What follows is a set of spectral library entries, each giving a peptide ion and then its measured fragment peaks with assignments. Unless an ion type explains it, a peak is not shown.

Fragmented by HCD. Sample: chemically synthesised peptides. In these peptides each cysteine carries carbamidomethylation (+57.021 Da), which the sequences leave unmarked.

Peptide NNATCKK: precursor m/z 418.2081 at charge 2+
129.10	16	y1-H2O
130.09	5	y1-NH3
147.11	15	y1
201.10	8	a2
212.07	17	b2-NH3
229.09	36	b2
262.08	3	int TC
275.21	4	y2
289.13	6	int CK
300.13	14	b3
304.16	3	y5^2
352.67	10	y6-NH3^2
361.19	28	y6^2
401.18	33	b4
409.20	12	parent-H2O^2
409.69	100	parent-NH3^2
435.24	6	y3
536.29	32	y4
589.31	7	y5-H2O
607.32	64	y5
704.34	11	y6-NH3
721.37	15	y6
Assignment confidence: 0.99

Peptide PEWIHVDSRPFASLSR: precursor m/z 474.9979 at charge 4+
110.07	52	immonium H
120.08	68	immonium F
159.09	40	immonium W
175.12	33	y1
199.11	13	a2
201.12	11	int SL
332.16	13	b5^2
395.18	11	b3-H2O
413.18	19	b3
457.91	37	y12^3
462.26	18	y4
495.61	11	y13^3
495.94	12	y13^3 iso1
510.78	100	y9^2
568.30	58	y10^2
600.64	24	y15^3
617.83	69	y11^2
686.36	53	y12^2
686.86	63	y12^2 iso1
742.90	24	y13^2
743.40	31	y13^2 iso1
777.43	20	y7
Assignment confidence: 0.99

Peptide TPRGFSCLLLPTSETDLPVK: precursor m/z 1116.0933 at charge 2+
129.10	7	y1-H2O
130.09	5	y1-NH3
147.11	18	y1
169.13	11	int PV-CO
197.13	13	int PV
211.14	3	int LP
246.18	7	y2
325.22	5	y3-H2O
343.23	100	y3
415.18	2	int PTSE
456.32	45	y4
571.34	4	y5
573.31	2	b10^2
631.26	22	int PTSETD
672.40	8	y6
801.43	2	y7
888.45	10	b16^2
919.45	7	b8
972.47	3	y9-NH3
1004.53	3	a9
1017.04	3	y18^2
1017.53	5	y18^2 iso1
1032.53	21	b9
1086.57	41	y10
1107.09	7	parent-H2O^2
1107.58	14	parent-NH3^2
1128.60	4	b10-NH3
1145.61	68	b10
1199.66	6	y11
1242.66	2	b11
1343.71	4	b12
1559.78	4	b14
1775.87	32	b16
1888.96	15	b17
Assignment confidence: 0.99